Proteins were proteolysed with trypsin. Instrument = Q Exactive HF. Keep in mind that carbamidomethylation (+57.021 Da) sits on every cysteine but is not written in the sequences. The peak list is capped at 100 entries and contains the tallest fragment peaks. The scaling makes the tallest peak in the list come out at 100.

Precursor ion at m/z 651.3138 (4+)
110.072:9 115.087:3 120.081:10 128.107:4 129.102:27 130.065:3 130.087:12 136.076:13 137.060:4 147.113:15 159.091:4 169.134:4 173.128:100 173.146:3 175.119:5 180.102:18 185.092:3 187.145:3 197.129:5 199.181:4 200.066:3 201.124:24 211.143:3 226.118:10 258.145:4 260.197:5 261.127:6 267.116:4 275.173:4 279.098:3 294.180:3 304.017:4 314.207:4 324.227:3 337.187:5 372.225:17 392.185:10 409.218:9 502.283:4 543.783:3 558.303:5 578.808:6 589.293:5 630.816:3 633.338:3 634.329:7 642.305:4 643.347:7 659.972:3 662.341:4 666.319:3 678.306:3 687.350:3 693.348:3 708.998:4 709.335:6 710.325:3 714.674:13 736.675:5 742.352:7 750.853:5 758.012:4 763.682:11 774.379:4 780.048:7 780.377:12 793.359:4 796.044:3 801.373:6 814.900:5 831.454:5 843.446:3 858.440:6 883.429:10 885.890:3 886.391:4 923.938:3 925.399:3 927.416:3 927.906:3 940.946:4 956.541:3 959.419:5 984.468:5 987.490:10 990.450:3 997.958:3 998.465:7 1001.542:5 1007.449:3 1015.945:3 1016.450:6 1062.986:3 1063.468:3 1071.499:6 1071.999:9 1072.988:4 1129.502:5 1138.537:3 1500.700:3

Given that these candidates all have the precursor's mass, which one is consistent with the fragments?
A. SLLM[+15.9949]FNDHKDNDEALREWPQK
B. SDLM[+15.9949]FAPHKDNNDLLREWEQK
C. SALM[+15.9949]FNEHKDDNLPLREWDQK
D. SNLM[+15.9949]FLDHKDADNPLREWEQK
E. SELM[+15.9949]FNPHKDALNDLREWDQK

A; SLLM[+15.9949]FNDHKDNDEALREWPQK. Compare the matched b and y ions: 23 for A, 3 for B, 2 for C, 9 for D and 3 for E.

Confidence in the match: 99%
Annotation: {"110.072": "immonium H", "120.081": "immonium F", "129.102": "y1-H2O", "130.087": "y1-NH3", "147.113": "y1", "159.091": "immonium W", "173.128": "a2", "201.124": "b2", "226.118": "internal PQ", "258.145": "y2-NH3", "261.127": "internal LM[+15.9949]", "275.173": "y2", "314.207": "b3", "372.225": "y3", "558.303": "y4", "578.808": "y9^2+", "589.293": "y14^3+", "666.319": "b11^2+", "687.350": "y5", "693.348": "y11^2+", "714.674": "y17^3+", "742.352": "y12-NH3^2+", "750.853": "y12^2+", "763.682": "y18^3+", "801.373": "y19^3+", "814.900": "y13^2+", "843.446": "y6", "883.429": "y14^2+", "940.946": "y15^2+", "956.541": "y7", "997.958": "y16^2+", "998.465": "y16^2+ M+1", "1062.986": "y17-NH3^2+", "1071.499": "y17^2+", "1071.999": "y17^2+ M+1", "1500.700": "y12"}